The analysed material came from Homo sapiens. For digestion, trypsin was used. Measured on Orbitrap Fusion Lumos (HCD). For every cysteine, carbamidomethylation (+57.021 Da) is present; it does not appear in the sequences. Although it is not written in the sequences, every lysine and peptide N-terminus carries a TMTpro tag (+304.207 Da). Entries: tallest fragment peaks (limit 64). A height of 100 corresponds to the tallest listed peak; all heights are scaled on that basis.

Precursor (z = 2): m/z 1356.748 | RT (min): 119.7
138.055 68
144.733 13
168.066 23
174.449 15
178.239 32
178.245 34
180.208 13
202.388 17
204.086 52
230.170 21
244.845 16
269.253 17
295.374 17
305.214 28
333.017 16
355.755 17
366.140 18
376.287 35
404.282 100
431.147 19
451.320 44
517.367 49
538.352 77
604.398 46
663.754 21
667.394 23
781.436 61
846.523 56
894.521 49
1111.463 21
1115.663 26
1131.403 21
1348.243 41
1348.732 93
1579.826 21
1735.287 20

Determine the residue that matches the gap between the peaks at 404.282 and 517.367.
The observed gap, 113.085, agrees with the residue mass of leucine or isoleucine (L/I), 113.084.

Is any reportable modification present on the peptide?
No, none to report.

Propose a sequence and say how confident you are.
VLSLETSVNELNSQLNESK (almost certain)

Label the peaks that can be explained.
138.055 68 unassigned
144.733 13 unassigned
168.066 23 unassigned
174.449 15 unassigned
178.239 32 unassigned
178.245 34 unassigned
180.208 13 unassigned
202.388 17 unassigned
204.086 52 unassigned
230.170 21 unassigned
244.845 16 unassigned
269.253 17 unassigned
295.374 17 unassigned
305.214 28 tag ion
333.017 16 unassigned
355.755 17 unassigned
366.140 18 unassigned
376.287 35 a1
404.282 100 b1
431.147 19 unassigned
451.320 44 y1
517.367 49 b2
538.352 77 y2
604.398 46 b3
663.754 21 unassigned
667.394 23 y3
781.436 61 y4
846.523 56 b5
894.521 49 y5
1111.463 21 unassigned
1115.663 26 b8-H2O
1131.403 21 unassigned
1348.243 41 precursor-NH3^2+
1348.732 93 unassigned
1579.826 21 y11
1735.287 20 unassigned

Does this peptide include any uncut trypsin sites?
Zero.

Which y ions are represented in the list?
y1, y2, y3, y4, y5 and y11.